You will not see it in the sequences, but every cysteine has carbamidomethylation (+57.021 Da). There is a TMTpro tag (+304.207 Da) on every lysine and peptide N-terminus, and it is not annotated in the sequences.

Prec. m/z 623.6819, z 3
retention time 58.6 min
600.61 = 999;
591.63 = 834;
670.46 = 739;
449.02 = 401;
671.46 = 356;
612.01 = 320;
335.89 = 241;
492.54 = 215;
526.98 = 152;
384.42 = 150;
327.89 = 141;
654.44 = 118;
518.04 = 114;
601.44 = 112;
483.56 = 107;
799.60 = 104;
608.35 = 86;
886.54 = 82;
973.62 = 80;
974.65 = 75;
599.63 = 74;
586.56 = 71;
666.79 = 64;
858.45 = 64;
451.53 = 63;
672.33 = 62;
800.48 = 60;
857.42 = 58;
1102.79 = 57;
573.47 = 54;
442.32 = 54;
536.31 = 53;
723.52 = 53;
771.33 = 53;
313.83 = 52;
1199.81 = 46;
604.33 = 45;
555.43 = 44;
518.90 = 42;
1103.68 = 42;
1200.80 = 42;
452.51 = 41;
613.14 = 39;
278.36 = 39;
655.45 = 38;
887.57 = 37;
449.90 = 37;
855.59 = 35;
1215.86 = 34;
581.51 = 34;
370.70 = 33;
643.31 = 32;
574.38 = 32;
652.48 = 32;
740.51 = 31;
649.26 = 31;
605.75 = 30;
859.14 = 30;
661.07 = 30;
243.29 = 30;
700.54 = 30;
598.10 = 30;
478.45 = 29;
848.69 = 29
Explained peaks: 573.47 y5, 670.46 y6, 335.89 y6(2+), 886.54 y8, 973.62 y9, 1102.79 y10, 1215.86 y11, 608.35 y11(2+), 442.32 b1, 654.44 b3, 327.89 b3(2+), 384.42 b4(2+), 449.02 b5(2+), 492.54 b6(2+), 1199.81 b8, 600.61 b8(2+), 652.48 y6-H2O, 483.56 b6-H2O(2+), 526.98 b7-H2O(2+), 591.63 b8-H2O(2+), 799.60 y7 or b12(2+), 655.45 b3 13C, 671.46 y6 13C, 887.57 y8 13C, 1103.68 y10 13C, 1200.80 b8 13C
Likeliest peptide: HLVLESSEPPFGPR 99%
Theoretical neutral mass: 1868.0117 Da; Mass error: +6.5 ppm; Explained intensity: 71%; Bond coverage: 7 of 13; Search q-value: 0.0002; Taxon: Homo sapiens; Order taken from the database: L2-V3, S7-E8, P10-R14

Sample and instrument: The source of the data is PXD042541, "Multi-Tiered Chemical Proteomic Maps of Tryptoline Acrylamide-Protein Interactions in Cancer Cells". Species: Homo sapiens. Sample details: strain: Ramos; material: cells. The proteins were cleaved with trypsin. Fragmented using CID. MS2 resolution: low (0.5 m/z tolerance).